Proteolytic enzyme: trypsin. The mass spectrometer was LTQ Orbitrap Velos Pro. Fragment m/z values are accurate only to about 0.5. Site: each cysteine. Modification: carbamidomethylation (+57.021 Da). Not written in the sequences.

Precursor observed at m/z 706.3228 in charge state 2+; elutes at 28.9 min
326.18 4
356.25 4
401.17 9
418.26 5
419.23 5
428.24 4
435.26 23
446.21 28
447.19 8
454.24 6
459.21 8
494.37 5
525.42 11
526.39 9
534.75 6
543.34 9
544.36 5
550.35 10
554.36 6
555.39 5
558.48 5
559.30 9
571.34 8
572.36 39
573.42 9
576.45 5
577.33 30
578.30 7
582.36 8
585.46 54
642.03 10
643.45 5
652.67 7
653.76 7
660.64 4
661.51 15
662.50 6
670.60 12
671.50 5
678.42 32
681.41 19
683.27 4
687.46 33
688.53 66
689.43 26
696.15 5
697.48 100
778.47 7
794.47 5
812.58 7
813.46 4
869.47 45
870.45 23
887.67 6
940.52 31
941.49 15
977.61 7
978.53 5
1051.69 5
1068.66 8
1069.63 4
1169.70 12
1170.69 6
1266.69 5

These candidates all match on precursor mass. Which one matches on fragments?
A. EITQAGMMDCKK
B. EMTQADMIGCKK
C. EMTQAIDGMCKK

EITQAGMMDCKK, candidate A.

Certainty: almost certain
Peak assignments: 326.18 (b3-H2O); 418.26 (y3-NH3); 435.26 (y3 or y7++); 454.24 (b4-H2O); 525.42 (b5-H2O); 543.34 (b5); 550.35 (y4); 572.36 (a6); 582.36 (b6-H2O); 585.46 (y10++); 642.03 (y11++); 681.41 (y5); 697.48 (p-H2O++); 794.47 (y6-H2O); 812.58 (y6); 813.46 (y6 13C); 869.47 (y7); 870.45 (y7 13C); 940.52 (y8); 941.49 (y8 13C); 977.61 (b9); 978.53 (b9 13C); 1068.66 (y9); 1069.63 (y9 13C); 1169.70 (y10); 1170.69 (y10 13C)